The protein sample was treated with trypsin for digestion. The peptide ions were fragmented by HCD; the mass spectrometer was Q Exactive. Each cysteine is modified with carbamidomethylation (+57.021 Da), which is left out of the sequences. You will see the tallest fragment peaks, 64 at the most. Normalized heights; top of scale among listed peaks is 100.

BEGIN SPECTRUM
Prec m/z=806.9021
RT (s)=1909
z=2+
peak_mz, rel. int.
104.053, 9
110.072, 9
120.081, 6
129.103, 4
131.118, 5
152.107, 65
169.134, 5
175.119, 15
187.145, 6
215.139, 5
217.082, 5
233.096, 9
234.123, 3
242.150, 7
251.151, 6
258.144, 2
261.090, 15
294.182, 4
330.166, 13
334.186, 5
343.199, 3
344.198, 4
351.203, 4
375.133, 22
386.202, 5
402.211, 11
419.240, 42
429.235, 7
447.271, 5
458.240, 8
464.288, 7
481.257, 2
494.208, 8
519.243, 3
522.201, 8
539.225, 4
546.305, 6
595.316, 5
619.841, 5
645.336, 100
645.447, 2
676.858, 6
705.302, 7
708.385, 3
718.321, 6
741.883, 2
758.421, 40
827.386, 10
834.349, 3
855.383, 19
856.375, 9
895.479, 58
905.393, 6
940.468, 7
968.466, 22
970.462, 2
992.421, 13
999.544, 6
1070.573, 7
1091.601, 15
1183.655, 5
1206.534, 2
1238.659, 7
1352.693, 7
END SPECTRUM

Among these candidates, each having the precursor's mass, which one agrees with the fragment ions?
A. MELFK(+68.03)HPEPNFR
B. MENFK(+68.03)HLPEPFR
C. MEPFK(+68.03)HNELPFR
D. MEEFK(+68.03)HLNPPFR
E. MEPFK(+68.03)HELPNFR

B, MENFK(+68.03)HLPEPFR.

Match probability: 99%
Matched peaks:
mz,ion
175.12,y1
419.24,y3
645.34,y5
758.42,y6
895.48,y7
1091.60,y8
546.31,y8^2+
1238.66,y9
619.84,y9^2+
676.86,y10^2+
261.09,b2
375.13,b3
522.20,b4
718.32,b5
855.38,b6
968.47,b7
402.21,y3-NH3
233.10,a2
494.21,a4
827.39,a6
940.47,a7
251.15,int. HL
334.19,int. K(+68.03)H
344.20,int. FK(+68.03)
447.27,int. K(+68.03)HL
458.24,int. NFK(+68.03)
481.26,int. FK(+68.03)H
104.05,M immonium
110.07,H immonium
120.08,F immonium
Probably mixed in: LQTLGLTQGTVVTISAEGEDEQK [z=3] - b2 242.15, b3 343.20, y4 519.24, y6 705.30, y7 834.35, y9 992.42